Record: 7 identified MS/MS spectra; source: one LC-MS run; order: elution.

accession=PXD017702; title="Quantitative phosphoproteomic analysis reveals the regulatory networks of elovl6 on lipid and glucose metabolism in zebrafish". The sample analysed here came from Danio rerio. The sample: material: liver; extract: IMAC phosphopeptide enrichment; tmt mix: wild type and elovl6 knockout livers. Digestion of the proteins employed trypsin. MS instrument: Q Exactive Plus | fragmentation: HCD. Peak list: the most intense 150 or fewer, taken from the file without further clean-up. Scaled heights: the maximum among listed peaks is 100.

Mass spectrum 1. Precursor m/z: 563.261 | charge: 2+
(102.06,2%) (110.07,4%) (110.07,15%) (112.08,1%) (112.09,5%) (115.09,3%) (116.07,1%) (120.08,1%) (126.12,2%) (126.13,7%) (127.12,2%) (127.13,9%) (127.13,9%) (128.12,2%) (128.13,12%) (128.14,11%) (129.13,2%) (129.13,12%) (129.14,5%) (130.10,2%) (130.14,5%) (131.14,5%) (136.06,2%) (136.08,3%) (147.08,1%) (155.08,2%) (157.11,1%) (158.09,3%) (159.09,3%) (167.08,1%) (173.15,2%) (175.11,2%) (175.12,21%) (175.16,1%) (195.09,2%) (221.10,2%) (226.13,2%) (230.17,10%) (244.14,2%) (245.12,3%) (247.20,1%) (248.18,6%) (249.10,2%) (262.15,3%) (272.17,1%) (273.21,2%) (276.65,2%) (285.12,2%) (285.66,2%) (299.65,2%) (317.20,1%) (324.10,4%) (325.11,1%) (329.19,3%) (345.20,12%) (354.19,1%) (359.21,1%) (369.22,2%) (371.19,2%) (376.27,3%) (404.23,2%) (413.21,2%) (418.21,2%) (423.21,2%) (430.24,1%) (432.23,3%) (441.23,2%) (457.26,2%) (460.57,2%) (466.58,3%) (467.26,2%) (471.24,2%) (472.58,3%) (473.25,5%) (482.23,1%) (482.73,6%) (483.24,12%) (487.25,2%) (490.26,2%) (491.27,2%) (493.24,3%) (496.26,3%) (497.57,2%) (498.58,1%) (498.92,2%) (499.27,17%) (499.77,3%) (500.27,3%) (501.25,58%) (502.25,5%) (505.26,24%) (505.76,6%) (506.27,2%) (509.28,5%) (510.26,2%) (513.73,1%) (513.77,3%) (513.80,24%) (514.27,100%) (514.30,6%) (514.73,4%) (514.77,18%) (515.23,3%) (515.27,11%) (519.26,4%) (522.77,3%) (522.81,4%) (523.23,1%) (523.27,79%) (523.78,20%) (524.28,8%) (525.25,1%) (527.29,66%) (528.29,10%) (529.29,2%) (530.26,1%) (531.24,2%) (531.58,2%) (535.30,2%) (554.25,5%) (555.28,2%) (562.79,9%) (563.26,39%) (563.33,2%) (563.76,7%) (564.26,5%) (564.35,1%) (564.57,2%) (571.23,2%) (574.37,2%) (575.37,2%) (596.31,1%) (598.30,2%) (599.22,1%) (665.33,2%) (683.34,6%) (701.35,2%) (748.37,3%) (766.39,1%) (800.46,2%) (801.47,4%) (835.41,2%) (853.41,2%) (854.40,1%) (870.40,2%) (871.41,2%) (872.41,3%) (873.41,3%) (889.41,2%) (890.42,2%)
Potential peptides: {"[TMT6plex]-DSS[Phospho]PPASR": "high"}
Peak identities: {"175.12": "y(1)", "262.15": "y(2)", "430.24": "y(4)", "527.29": "y(5)", "345.20": "b(1)", "432.23": "b(2)", "599.22": "b(3)", "157.11": "y(1)-H2O", "158.09": "y(1)-NH3", "244.14": "y(2)-H2O", "245.12": "y(2)-NH3", "413.21": "y(4)-NH3", "509.28": "y(5)-H2O", "510.26": "y(5)-NH3", "596.31": "y(6)-H3PO4", "683.34": "y(7)-H3PO4", "501.25": "b(3)-H3PO4", "598.30": "b(4)-H3PO4", "766.39": "b(6)-H3PO4", "853.41": "b(7)-H3PO4", "317.20": "a(1)", "404.23": "a(2)", "571.23": "a(3)", "514.27": "p-H3PO4++", "554.25": "p-H2O++", "563.26": "p++", "112.09": "R-NH3 immonium", "230.17": "tag ion", "126.12": "reporter", "126.13": "reporter", "127.12": "reporter", "127.13": "reporter", "127.13": "reporter", "128.12": "reporter", "128.13": "reporter", "128.14": "reporter", "129.13": "reporter", "129.13": "reporter", "129.14": "reporter", "130.14": "reporter", "131.14": "reporter", "502.25": "b(3)-H3PO4 isotope", "514.77": "p-H3PO4++ isotope", "515.27": "p-H3PO4++ 2nd isotope", "528.29": "y(5) isotope", "529.29": "y(5) 2nd isotope", "563.76": "p++ isotope", "564.26": "p++ 2nd isotope"}

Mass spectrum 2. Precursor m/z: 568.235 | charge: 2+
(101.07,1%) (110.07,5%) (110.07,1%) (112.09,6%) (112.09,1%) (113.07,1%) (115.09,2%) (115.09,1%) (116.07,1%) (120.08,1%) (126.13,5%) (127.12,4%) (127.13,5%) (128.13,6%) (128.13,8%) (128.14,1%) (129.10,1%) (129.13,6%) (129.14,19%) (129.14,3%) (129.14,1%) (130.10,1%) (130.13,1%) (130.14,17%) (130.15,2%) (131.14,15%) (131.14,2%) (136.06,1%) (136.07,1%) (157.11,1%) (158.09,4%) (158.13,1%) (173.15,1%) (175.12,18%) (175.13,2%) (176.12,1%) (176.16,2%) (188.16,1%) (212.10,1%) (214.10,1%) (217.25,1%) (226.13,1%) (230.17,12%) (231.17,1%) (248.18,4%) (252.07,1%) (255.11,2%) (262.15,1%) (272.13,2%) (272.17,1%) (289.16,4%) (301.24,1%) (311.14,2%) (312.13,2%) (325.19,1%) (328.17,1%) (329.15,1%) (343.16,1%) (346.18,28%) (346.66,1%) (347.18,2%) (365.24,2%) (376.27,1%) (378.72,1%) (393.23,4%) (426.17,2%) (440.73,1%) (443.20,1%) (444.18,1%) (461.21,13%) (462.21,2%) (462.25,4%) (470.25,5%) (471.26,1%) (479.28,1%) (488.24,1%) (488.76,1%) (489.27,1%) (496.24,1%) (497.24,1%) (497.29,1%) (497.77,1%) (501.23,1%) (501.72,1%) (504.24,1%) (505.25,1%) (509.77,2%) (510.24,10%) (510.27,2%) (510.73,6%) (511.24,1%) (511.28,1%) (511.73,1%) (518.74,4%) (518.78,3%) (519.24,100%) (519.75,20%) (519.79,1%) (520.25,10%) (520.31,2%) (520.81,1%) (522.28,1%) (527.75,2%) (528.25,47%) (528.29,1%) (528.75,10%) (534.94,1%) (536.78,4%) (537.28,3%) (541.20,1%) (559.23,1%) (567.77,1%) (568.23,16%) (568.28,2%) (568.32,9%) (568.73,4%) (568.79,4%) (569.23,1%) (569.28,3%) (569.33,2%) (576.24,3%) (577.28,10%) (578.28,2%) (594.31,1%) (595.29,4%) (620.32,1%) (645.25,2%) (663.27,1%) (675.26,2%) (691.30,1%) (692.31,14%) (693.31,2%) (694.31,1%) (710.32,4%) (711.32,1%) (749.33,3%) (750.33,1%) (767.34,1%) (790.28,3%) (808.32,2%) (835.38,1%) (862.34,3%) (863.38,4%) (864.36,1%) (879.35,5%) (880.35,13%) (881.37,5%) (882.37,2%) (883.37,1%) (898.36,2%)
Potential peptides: {"[TMT6plex]-YS[Phospho]DDGNR": "high"}
Peak identities: {"175.12": "y(1)", "289.16": "y(2)", "346.18": "y(3)", "461.21": "y(4)", "576.24": "y(5)", "393.23": "b(1)", "675.26": "b(3)", "790.28": "b(4)", "157.11": "y(1)-H2O", "158.09": "y(1)-NH3", "272.13": "y(2)-NH3", "328.17": "y(3)-H2O", "329.15": "y(3)-NH3", "443.20": "y(4)-H2O", "444.18": "y(4)-NH3", "645.25": "y(6)-H3PO4", "462.25": "b(2)-H3PO4", "577.28": "b(3)-H3PO4", "692.31": "b(4)-H3PO4", "749.33": "b(5)-H3PO4", "863.38": "b(6)-H3PO4", "365.24": "a(1)", "519.24": "p-H3PO4++", "559.23": "p-H2O++", "568.23": "p++", "112.09": "R-NH3 immonium", "136.07": "Y immonium", "230.17": "tag ion", "126.13": "reporter", "127.12": "reporter", "127.13": "reporter", "128.13": "reporter", "128.13": "reporter", "128.14": "reporter", "129.13": "reporter", "129.14": "reporter", "129.14": "reporter", "129.14": "reporter", "130.13": "reporter", "130.14": "reporter", "130.15": "reporter", "131.14": "reporter", "131.14": "reporter", "176.12": "y(1) isotope", "231.17": "tag ion isotope", "347.18": "y(3) isotope", "462.21": "y(4) isotope", "519.75": "p-H3PO4++ isotope", "520.25": "p-H3PO4++ 2nd isotope", "568.73": "p++ isotope", "569.23": "p++ 2nd isotope", "578.28": "b(3)-H3PO4 isotope", "693.31": "b(4)-H3PO4 isotope", "694.31": "b(4)-H3PO4 2nd isotope", "750.33": "b(5)-H3PO4 isotope"}

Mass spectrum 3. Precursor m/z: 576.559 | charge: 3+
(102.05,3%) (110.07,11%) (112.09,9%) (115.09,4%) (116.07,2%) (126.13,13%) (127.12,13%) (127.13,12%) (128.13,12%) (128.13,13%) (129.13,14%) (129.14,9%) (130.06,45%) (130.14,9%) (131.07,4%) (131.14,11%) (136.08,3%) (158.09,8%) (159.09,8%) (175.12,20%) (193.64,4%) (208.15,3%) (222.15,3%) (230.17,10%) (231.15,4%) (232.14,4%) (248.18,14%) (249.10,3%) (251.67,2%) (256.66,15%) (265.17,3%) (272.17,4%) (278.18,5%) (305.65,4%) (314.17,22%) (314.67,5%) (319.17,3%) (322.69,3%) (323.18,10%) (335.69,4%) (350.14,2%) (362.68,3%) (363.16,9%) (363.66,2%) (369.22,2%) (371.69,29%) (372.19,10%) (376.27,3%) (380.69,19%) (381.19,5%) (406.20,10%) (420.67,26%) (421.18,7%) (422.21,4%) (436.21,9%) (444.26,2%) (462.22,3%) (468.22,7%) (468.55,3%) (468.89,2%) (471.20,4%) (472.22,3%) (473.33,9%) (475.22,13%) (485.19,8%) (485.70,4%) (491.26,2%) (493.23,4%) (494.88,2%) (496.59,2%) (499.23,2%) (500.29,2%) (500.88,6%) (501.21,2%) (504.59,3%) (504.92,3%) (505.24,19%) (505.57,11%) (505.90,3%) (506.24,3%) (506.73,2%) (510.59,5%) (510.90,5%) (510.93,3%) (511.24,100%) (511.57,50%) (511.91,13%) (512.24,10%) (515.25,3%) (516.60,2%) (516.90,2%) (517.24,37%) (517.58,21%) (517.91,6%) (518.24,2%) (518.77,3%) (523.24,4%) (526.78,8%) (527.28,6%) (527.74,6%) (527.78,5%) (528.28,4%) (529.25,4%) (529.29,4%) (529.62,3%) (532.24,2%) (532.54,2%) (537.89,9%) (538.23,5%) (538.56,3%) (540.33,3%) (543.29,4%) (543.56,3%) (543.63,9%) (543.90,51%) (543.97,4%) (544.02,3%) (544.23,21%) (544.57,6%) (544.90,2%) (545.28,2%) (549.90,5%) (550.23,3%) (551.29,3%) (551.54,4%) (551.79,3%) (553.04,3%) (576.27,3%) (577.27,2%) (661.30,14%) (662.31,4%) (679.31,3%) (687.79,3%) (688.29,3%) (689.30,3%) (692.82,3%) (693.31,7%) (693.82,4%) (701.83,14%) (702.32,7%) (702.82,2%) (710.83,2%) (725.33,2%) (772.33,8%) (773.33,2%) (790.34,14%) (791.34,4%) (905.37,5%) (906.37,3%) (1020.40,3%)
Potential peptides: {"[TMT6plex]-RGS[Phospho]DDEWS[Phospho]SSGR": "fairly high", "[TMT6plex]-RGS[Phospho]DDEWSS[Phospho]SGR": "very low"}
These differ only in where the modification sits.
Peak identities, taking the likeliest candidate: {"175.12": "y(1)", "232.14": "y(2)", "319.17": "y(3)", "406.20": "y(4)", "193.64": "b(1)++", "222.15": "b(2)++", "305.65": "b(3)++", "363.16": "b(4)++", "420.67": "b(5)++", "485.19": "b(6)++", "158.09": "y(1)-NH3", "475.22": "y(5)-H3PO4", "661.30": "y(6)-H3PO4", "790.34": "y(7)-H3PO4", "905.37": "y(8)-H3PO4", "1020.40": "y(9)-H3PO4", "256.66": "b(3)-H3PO4++", "314.17": "b(4)-H3PO4++", "371.69": "b(5)-H3PO4++", "436.21": "b(6)-H3PO4++", "543.90": "p-H3PO4+++", "102.05": "E immonium", "112.09": "R-NH3 immonium", "159.09": "W immonium", "230.17": "tag ion", "126.13": "reporter", "127.12": "reporter", "127.13": "reporter", "128.13": "reporter", "128.13": "reporter", "129.13": "reporter", "129.14": "reporter", "130.14": "reporter", "131.14": "reporter", "314.67": "b(4)-H3PO4++ isotope", "363.66": "b(4)++ isotope", "372.19": "b(5)-H3PO4++ isotope", "421.18": "b(5)++ isotope", "485.70": "b(6)++ isotope", "544.23": "p-H3PO4+++ isotope", "544.57": "p-H3PO4+++ 2nd isotope", "544.90": "p-H3PO4+++ 3rd isotope", "662.31": "y(6)-H3PO4 isotope", "791.34": "y(7)-H3PO4 isotope", "906.37": "y(8)-H3PO4 isotope"}

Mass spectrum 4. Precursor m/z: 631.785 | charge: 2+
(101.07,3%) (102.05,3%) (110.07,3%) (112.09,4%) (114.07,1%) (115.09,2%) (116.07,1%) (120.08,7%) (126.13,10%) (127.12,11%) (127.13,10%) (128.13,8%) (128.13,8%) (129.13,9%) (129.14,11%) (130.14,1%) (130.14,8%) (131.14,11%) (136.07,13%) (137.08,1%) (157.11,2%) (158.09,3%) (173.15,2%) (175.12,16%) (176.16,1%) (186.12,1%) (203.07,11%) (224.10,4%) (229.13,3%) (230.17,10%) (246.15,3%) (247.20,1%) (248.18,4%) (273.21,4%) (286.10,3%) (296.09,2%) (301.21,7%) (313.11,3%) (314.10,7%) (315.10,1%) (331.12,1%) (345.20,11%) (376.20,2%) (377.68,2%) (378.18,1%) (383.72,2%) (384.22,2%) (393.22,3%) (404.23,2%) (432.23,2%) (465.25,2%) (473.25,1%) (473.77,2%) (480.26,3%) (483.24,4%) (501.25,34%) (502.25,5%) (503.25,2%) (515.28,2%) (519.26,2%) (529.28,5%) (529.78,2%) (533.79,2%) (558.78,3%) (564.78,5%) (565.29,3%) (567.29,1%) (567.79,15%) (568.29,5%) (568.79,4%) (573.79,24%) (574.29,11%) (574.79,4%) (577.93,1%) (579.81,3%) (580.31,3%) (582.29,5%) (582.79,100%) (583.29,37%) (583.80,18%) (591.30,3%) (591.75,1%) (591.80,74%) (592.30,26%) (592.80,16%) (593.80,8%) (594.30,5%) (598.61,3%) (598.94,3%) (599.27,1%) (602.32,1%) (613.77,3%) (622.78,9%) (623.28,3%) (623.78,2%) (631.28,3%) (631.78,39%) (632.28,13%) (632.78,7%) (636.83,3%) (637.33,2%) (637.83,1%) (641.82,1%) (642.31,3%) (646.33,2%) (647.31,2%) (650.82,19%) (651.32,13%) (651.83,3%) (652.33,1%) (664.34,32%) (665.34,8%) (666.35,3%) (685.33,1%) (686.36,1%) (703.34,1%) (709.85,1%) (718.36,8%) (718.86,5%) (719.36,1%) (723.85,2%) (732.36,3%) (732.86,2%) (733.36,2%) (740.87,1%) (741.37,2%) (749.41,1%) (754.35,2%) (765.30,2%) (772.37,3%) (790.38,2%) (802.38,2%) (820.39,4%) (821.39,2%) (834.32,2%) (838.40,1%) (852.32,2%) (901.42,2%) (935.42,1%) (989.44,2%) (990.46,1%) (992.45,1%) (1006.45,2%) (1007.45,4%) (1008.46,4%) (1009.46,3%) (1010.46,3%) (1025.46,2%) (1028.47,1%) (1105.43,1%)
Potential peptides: {"[TMT6plex]-DSS[Phospho]PSSFAR": "high"}
Peak identities: {"175.12": "y(1)", "246.15": "y(2)", "393.22": "y(3)", "480.26": "y(4)", "567.29": "y(5)", "664.34": "y(6)", "345.20": "b(1)", "432.23": "b(2)", "157.11": "y(1)-H2O", "158.09": "y(1)-NH3", "229.13": "y(2)-NH3", "376.20": "y(3)-NH3", "646.33": "y(6)-H2O", "647.31": "y(6)-NH3", "820.39": "y(8)-H3PO4", "501.25": "b(3)-H3PO4", "685.33": "b(5)-H3PO4", "765.30": "b(5)-H2O", "772.37": "b(6)-H3PO4", "852.32": "b(6)-H2O", "990.46": "b(8)-H3PO4", "404.23": "a(2)", "582.79": "p-H3PO4++", "622.78": "p-H2O++", "631.78": "p++", "112.09": "R-NH3 immonium", "120.08": "F immonium", "230.17": "tag ion", "126.13": "reporter", "127.12": "reporter", "127.13": "reporter", "128.13": "reporter", "128.13": "reporter", "129.13": "reporter", "129.14": "reporter", "130.14": "reporter", "130.14": "reporter", "131.14": "reporter", "502.25": "b(3)-H3PO4 isotope", "503.25": "b(3)-H3PO4 2nd isotope", "583.29": "p-H3PO4++ isotope", "583.80": "p-H3PO4++ 2nd isotope", "623.28": "p-H2O++ isotope", "623.78": "p-H2O++ 2nd isotope", "632.28": "p++ isotope", "632.78": "p++ 2nd isotope", "665.34": "y(6) isotope", "666.35": "y(6) 2nd isotope", "821.39": "y(8)-H3PO4 isotope"}

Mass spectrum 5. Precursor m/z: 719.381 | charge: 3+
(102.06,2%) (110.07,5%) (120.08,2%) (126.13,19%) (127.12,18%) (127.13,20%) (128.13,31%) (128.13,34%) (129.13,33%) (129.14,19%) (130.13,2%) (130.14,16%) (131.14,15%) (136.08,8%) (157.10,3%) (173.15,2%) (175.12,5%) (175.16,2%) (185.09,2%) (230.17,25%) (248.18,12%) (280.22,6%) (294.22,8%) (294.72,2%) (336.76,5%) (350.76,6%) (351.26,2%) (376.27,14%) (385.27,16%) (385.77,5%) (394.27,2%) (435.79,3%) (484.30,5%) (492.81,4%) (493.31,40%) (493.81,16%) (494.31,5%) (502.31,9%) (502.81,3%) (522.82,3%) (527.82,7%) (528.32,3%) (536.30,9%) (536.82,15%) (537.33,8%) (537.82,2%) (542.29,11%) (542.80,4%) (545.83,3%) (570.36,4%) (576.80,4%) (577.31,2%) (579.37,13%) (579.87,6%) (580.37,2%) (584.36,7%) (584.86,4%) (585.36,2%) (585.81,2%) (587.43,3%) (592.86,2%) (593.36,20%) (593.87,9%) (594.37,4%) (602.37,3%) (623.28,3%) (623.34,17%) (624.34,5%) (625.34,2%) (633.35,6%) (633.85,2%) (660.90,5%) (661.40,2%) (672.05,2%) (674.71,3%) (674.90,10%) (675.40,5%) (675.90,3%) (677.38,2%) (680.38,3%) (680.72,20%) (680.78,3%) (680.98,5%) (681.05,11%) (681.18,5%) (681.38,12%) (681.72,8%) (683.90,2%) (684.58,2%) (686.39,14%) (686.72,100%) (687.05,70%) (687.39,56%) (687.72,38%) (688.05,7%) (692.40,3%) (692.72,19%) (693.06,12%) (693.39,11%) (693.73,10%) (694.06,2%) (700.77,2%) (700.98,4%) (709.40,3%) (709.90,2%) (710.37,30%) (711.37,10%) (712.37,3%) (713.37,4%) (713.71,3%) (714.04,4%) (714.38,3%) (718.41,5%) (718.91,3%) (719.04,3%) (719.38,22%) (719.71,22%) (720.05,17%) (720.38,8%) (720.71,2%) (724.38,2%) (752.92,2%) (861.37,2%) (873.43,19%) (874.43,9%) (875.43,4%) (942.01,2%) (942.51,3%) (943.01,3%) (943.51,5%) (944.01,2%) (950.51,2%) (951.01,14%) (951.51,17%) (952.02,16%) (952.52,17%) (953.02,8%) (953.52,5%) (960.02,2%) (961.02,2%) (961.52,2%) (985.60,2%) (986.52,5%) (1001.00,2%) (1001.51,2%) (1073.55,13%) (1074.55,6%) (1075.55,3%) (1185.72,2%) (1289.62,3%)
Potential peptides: {"[TMT6plex]-K[TMT6plex]IS[Phospho]TDSLYSSC[Carbamidomethyl]K[TMT6plex]": "fairly high"}
Peak identities: {"376.27": "y(1)", "536.30": "y(2)", "623.34": "y(3)", "710.37": "y(4)", "873.43": "y(5)", "986.52": "y(6)", "1073.55": "y(7)", "1289.62": "y(9)", "587.43": "b(1)", "294.22": "b(1)++", "350.76": "b(2)++", "542.29": "b(5)++", "585.81": "b(6)++", "385.27": "b(3)-H3PO4++", "435.79": "b(4)-H3PO4++", "985.60": "b(5)-H3PO4", "493.31": "b(5)-H3PO4++", "536.82": "b(6)-H3PO4++", "576.80": "b(6)-H2O++", "1185.72": "b(7)-H3PO4", "593.36": "b(7)-H3PO4++", "633.35": "b(7)-H2O++", "674.90": "b(8)-H3PO4++", "686.72": "p-H3PO4+++", "713.37": "p-H2O+++", "719.38": "p+++", "136.08": "Y immonium", "230.17": "tag ion", "126.13": "reporter", "127.12": "reporter", "127.13": "reporter", "128.13": "reporter", "128.13": "reporter", "129.13": "reporter", "129.14": "reporter", "130.13": "reporter", "130.14": "reporter", "131.14": "reporter", "294.72": "b(1)++ isotope", "351.26": "b(2)++ isotope", "385.77": "b(3)-H3PO4++ isotope", "493.81": "b(5)-H3PO4++ isotope", "494.31": "b(5)-H3PO4++ 2nd isotope", "537.33": "b(6)-H3PO4++ isotope", "537.82": "b(6)-H3PO4++ 2nd isotope", "542.80": "b(5)++ isotope", "577.31": "b(6)-H2O++ isotope", "593.87": "b(7)-H3PO4++ isotope", "594.37": "b(7)-H3PO4++ 2nd isotope", "624.34": "y(3) isotope", "625.34": "y(3) 2nd isotope", "633.85": "b(7)-H2O++ isotope", "675.40": "b(8)-H3PO4++ isotope", "675.90": "b(8)-H3PO4++ 2nd isotope", "687.05": "p-H3PO4+++ isotope", "687.39": "p-H3PO4+++ 2nd isotope", "687.72": "p-H3PO4+++ 3rd isotope", "711.37": "y(4) isotope", "713.71": "p-H2O+++ isotope", "714.04": "p-H2O+++ 2nd isotope", "714.38": "p-H2O+++ 3rd isotope", "719.71": "p+++ isotope", "720.05": "p+++ 2nd isotope", "720.38": "p+++ 3rd isotope", "874.43": "y(5) isotope", "875.43": "y(5) 2nd isotope", "1074.55": "y(7) isotope", "1075.55": "y(7) 2nd isotope"}

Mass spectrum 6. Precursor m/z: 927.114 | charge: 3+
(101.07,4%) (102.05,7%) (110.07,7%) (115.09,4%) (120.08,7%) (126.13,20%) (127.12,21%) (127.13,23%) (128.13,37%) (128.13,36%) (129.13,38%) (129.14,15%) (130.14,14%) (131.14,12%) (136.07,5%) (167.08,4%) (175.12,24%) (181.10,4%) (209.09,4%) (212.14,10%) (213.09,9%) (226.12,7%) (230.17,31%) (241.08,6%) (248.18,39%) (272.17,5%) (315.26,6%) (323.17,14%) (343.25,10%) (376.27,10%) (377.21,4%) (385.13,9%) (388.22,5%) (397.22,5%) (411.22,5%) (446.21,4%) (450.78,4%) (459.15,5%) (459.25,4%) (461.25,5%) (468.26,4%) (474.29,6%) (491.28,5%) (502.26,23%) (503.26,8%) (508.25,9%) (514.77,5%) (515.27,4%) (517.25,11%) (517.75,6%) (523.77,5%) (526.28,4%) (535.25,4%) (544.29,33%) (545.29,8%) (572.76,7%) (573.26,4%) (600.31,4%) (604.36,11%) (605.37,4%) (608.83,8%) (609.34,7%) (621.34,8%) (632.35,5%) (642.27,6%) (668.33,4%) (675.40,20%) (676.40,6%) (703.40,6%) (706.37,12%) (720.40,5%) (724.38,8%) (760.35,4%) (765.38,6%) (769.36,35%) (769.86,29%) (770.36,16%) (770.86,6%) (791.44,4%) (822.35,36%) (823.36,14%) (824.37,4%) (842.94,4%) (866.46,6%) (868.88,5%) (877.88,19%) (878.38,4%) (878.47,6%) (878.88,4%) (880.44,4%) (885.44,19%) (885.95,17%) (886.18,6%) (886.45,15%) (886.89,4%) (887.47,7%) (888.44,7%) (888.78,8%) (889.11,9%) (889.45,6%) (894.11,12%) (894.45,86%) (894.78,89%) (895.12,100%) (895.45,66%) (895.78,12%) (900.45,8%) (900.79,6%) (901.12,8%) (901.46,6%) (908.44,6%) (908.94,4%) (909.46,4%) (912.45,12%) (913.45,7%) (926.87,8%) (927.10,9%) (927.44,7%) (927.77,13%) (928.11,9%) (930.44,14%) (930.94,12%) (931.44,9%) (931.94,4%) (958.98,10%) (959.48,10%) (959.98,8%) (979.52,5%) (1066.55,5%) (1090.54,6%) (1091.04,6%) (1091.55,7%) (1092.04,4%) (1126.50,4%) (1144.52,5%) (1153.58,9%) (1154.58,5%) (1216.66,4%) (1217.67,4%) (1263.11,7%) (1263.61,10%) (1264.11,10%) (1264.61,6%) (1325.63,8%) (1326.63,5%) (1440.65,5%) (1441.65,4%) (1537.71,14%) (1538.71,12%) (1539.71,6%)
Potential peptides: {"[TMT6plex]-LMTQYPSSC[Carbamidomethyl]K[TMT6plex]DFPPS[Phospho]PTER": "high"}
Peak identities: {"175.12": "y(1)", "502.26": "y(4)", "343.25": "b(1)", "474.29": "b(2)", "703.40": "b(4)", "866.46": "b(5)", "885.44": "b(11)++", "958.98": "b(12)++", "668.33": "y(6)-H3PO4", "765.38": "y(7)-H3PO4", "912.45": "y(8)-H3PO4", "908.44": "y(14)-H3PO4++", "1144.52": "y(17)-H2O++", "1090.54": "b(15)-H3PO4++", "315.26": "a(1)", "675.40": "a(4)", "894.45": "p-H3PO4+++", "927.10": "p+++", "101.07": "Q immonium", "102.05": "E immonium", "120.08": "F immonium", "136.07": "Y immonium", "230.17": "tag ion", "126.13": "reporter", "127.12": "reporter", "127.13": "reporter", "128.13": "reporter", "128.13": "reporter", "129.13": "reporter", "129.14": "reporter", "130.14": "reporter", "131.14": "reporter", "503.26": "y(4) isotope", "676.40": "a(4) isotope", "885.95": "b(11)++ isotope", "886.45": "b(11)++ 2nd isotope", "894.78": "p-H3PO4+++ isotope", "895.12": "p-H3PO4+++ 2nd isotope", "895.45": "p-H3PO4+++ 3rd isotope", "908.94": "y(14)-H3PO4++ isotope", "913.45": "y(8)-H3PO4 isotope", "927.44": "p+++ isotope", "927.77": "p+++ 2nd isotope", "928.11": "p+++ 3rd isotope", "959.48": "b(12)++ isotope", "959.98": "b(12)++ 2nd isotope", "1091.04": "b(15)-H3PO4++ isotope", "1091.55": "b(15)-H3PO4++ 2nd isotope", "1092.04": "b(15)-H3PO4++ 3rd isotope"}

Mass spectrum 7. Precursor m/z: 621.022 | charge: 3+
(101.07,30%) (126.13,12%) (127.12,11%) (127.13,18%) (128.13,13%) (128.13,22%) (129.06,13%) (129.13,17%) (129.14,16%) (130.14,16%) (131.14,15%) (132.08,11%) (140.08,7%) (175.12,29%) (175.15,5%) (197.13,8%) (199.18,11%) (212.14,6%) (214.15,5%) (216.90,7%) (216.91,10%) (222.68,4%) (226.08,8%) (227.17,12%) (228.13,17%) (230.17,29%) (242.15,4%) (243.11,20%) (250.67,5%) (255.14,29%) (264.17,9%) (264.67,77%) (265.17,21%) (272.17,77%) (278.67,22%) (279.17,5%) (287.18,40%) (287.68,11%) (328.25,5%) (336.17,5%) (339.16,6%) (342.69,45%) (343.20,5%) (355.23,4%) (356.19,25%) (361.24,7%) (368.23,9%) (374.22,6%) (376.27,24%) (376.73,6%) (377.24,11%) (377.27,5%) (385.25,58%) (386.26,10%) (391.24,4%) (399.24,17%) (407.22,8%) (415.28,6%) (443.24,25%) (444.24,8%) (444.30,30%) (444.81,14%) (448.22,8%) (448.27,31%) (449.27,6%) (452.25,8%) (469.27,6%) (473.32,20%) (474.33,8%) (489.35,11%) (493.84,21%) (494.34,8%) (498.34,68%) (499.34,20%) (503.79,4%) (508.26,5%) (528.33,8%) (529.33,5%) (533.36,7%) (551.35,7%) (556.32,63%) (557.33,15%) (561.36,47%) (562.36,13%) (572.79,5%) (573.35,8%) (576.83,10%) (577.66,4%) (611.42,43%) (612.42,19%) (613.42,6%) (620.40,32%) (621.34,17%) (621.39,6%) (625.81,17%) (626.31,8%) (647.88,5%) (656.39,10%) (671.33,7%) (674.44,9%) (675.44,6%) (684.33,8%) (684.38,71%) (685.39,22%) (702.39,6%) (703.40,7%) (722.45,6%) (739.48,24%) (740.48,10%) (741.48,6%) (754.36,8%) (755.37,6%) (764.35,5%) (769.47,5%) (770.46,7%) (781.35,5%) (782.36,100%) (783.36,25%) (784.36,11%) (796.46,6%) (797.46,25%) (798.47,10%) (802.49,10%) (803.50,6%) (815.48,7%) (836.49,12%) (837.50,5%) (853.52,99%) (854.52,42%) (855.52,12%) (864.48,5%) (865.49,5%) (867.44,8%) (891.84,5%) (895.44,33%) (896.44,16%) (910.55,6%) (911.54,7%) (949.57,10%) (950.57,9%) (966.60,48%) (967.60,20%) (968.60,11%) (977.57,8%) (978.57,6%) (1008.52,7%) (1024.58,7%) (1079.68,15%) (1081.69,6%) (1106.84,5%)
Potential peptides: {"[TMT6plex]-SGS[Phospho]LQILNQLLLPR": "fairly high"}
Peak identities: {"175.12": "y(1)", "272.17": "y(2)", "385.25": "y(3)", "498.34": "y(4)", "611.42": "y(5)", "739.48": "y(6)", "853.52": "y(7)", "966.60": "y(8)", "1079.68": "y(9)", "374.22": "b(2)", "782.36": "b(5)", "895.44": "b(6)", "1008.52": "b(7)", "255.14": "y(2)-NH3", "368.23": "y(3)-NH3", "722.45": "y(6)-NH3", "836.49": "y(7)-NH3", "949.57": "y(8)-NH3", "443.24": "b(3)-H3PO4", "556.32": "b(4)-H3PO4", "684.38": "b(5)-H3PO4", "764.35": "b(5)-H2O", "797.46": "b(6)-H3PO4", "910.55": "b(7)-H3PO4", "1024.58": "b(8)-H3PO4", "754.36": "a(5)", "867.44": "a(6)", "199.18": "int(IL-CO)", "214.15": "int(LQ-CO)", "227.17": "int(IL)", "228.13": "int(LN)", "242.15": "int(LQ)", "243.11": "int(NQ)", "355.23": "int(LQI)", "356.19": "int(LNQ)", "469.27": "int(QILN)", "101.07": "Q immonium", "230.17": "tag ion", "126.13": "reporter", "127.12": "reporter", "127.13": "reporter", "128.13": "reporter", "128.13": "reporter", "129.13": "reporter", "129.14": "reporter", "130.14": "reporter", "131.14": "reporter", "386.26": "y(3) isotope", "444.24": "b(3)-H3PO4 isotope", "499.34": "y(4) isotope", "557.33": "b(4)-H3PO4 isotope", "612.42": "y(5) isotope", "613.42": "y(5) 2nd isotope", "685.39": "b(5)-H3PO4 isotope", "740.48": "y(6) isotope", "741.48": "y(6) 2nd isotope", "755.37": "a(5) isotope", "783.36": "b(5) isotope", "784.36": "b(5) 2nd isotope", "798.47": "b(6)-H3PO4 isotope", "837.50": "y(7)-NH3 isotope", "854.52": "y(7) isotope", "855.52": "y(7) 2nd isotope", "896.44": "b(6) isotope", "950.57": "y(8)-NH3 isotope", "967.60": "y(8) isotope", "968.60": "y(8) 2nd isotope"}